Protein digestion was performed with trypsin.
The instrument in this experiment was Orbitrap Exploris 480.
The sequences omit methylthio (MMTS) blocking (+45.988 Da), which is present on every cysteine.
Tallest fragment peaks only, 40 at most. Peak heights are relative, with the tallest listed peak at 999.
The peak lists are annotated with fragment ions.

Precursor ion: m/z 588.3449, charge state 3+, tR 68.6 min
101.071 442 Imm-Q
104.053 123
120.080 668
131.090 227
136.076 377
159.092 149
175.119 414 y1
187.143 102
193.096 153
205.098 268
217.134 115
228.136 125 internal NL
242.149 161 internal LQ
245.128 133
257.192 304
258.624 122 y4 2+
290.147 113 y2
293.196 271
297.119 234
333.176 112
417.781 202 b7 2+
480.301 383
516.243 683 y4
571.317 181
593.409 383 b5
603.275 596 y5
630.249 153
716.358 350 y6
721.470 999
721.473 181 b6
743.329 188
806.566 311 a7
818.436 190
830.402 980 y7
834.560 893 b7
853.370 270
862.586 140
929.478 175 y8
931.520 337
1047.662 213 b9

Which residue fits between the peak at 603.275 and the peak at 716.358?
The gap equals 113.083 and corresponds to leucine or isoleucine (L/I), which has a residue mass of 113.084.

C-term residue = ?
R, arginine.

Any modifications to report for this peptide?
None.

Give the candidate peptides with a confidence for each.
RPLILQLVNLSPEDR
Confidence: high, 99%

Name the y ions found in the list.
y1, y2, y4, y5, y6, y7 and y8.

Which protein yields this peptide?
Dynamin-1-like protein (EOD39_5633, A0A444UDH4, Acipenser ruthenus), residues 61 to 75 (shared; other genes: 1).